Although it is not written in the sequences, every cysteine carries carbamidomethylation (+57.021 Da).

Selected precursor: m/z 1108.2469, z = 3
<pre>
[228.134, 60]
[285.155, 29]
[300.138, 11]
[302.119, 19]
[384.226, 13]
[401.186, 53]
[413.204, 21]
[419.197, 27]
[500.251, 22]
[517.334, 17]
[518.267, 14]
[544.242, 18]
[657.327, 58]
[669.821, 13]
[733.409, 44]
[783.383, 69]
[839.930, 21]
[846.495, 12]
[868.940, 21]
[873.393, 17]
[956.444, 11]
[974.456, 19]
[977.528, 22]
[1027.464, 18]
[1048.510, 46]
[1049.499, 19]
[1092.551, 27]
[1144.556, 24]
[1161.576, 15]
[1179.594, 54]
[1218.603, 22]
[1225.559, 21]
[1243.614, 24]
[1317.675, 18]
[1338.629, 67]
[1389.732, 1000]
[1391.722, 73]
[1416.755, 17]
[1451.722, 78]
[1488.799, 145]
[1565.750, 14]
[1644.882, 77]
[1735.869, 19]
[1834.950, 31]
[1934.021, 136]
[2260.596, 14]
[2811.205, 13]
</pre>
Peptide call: VSMTVYDTGRDLLNIGVVPLSDMISETAVVK
Posterior probability: 0.99
Mods: none
Matched intensity: 85%
Bonds covered: 16 of 30
From protein: Glutamyl-tRNA(Gln) amidotransferase subunit D (gatD, A0A060HJ55)
Organism: Nitrososphaera viennensis
Neutral mass: 3321.719 Da
Matched peaks:
<pre>
[228.134, 60] "LN internal"
[285.155, 29] "NIG internal"
[300.138, 11] "b3-H2O+"
[302.119, 19] "unassigned"
[384.226, 13] "NIGV internal"
[401.186, 53] "b4-H2O+"
[413.204, 21] "PLSD internal"
[419.197, 27] "b4+"
[500.251, 22] "b5-H2O+"
[517.334, 17] "y5+"
[518.267, 14] "b5+"
[544.242, 18] "PLSDM internal"
[657.327, 58] "PLSDMI internal"
[669.821, 13] "b12++"
[733.409, 44] "y7+"
[783.383, 69] "b14++"
[839.930, 21] "b15++"
[846.495, 12] "y8+"
[868.940, 21] "unassigned"
[873.393, 17] "unassigned"
[956.444, 11] "unassigned"
[974.456, 19] "unassigned"
[977.528, 22] "y9+"
[1027.464, 18] "unassigned"
[1048.510, 46] "unassigned"
[1049.499, 19] "unassigned"
[1092.551, 27] "y10+"
[1144.556, 24] "unassigned"
[1161.576, 15] "y11-H2O+"
[1179.594, 54] "y11+"
[1218.603, 22] "unassigned"
[1225.559, 21] "b11+"
[1243.614, 24] "unassigned"
[1317.675, 18] "unassigned"
[1338.629, 67] "b12+"
[1389.732, 1000] "y13+"
[1391.722, 73] "unassigned"
[1416.755, 17] "unassigned"
[1451.722, 78] "b13+"
[1488.799, 145] "y14+"
[1565.750, 14] "b14+"
[1644.882, 77] "y16+"
[1735.869, 19] "b16+"
[1834.950, 31] "b17+"
[1934.021, 136] "b18+"
[2260.596, 14] "unassigned"
[2811.205, 13] "unassigned"
</pre>

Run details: The sample was sourced from Nitrososphaera viennensis EN76. The sample: strain: EN76; material: cells; treatment: copper limitation (TETA chelator); time: 13 days; extract: TRIzol protein extract. The peptides result from digestion with trypsin. Data were collected on Q Exactive Plus. Peaks come from MaxQuant's processed lists, in which most multiply charged fragments are given as 1+.